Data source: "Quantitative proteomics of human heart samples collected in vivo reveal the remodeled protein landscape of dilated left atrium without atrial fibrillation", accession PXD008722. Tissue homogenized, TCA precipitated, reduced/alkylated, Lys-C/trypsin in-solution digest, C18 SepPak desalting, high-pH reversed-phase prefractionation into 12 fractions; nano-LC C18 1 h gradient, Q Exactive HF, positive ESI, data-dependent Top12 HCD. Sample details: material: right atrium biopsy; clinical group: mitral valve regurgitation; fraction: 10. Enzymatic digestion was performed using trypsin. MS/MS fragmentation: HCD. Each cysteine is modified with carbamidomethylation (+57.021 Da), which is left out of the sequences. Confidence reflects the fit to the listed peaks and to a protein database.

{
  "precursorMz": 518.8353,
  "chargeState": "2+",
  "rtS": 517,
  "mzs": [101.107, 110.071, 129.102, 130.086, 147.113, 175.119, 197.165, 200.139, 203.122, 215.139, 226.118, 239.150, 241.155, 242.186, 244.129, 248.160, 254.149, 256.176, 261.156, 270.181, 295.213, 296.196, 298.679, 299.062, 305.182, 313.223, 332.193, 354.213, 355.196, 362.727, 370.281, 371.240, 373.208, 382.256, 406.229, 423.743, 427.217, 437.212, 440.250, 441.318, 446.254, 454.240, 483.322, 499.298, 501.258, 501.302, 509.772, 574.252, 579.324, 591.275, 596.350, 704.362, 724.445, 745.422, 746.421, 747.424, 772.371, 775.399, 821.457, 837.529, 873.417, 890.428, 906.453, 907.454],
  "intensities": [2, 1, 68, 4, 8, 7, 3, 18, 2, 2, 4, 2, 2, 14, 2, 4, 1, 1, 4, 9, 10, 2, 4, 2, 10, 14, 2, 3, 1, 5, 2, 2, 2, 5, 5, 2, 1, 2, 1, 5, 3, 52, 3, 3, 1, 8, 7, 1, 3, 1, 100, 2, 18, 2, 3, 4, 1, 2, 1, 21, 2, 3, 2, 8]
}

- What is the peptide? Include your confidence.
  * AKLKPGAPVR (prob. 0.99)

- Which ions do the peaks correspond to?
  101.107: immonium K, 175.119: y1, 200.139: b2, 226.118: int. PGA, 242.186: int. KL, 256.176: y2-H2O, 295.213: b3-H2O, 296.196: b3-NH3, 298.679: y6++, 313.223: b3, 354.213: y3-NH3, 362.727: y7++, 370.281: int. KLK, 371.240: y3, 441.318: b4, 499.298: y5, 579.324: y6-NH3, 596.350: y6, 724.445: y7, 837.529: y8

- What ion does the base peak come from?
  m/z 596.350 is assigned as y6, that is, the last 6 residues (PGAPVR), charge 1+.